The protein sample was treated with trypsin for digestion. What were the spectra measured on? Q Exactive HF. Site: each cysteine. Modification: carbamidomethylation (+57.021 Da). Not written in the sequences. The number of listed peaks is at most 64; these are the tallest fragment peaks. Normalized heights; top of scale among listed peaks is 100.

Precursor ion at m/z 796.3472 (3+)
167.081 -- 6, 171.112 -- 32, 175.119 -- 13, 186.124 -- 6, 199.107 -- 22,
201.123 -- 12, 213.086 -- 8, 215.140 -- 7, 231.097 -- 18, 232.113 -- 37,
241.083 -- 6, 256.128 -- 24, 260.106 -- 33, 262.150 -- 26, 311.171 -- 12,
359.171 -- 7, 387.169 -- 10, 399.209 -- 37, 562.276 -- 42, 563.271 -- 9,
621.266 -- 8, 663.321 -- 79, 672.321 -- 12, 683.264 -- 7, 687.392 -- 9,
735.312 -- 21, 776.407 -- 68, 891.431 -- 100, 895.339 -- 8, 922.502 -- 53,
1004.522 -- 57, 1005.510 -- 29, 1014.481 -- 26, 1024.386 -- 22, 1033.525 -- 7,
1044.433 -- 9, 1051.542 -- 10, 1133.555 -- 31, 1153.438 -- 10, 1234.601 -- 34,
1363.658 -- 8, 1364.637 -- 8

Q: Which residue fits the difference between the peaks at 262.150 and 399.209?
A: Observed difference: 137.059. Matching residue: histidine (H). Residue mass: 137.059.

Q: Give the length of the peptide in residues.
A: Number of residues: 20.

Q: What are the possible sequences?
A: TPGMSFNCEETELDLTYHSR
Confidence: confident

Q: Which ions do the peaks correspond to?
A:
mz,ion
171.11,a2
175.12,y1
199.11,b2
213.09,int(ET-18)
215.14,int(LT)
231.10,int(ET)
256.13,b3
262.15,y2
387.17,b4
399.21,y3
562.28,y4
621.27,b6
663.32,y5
735.31,b7
776.41,y6
891.43,y7
895.34,b8
1004.52,y8
1024.39,b9
1133.56,y9
1153.44,b10
1234.60,y10
1363.66,y11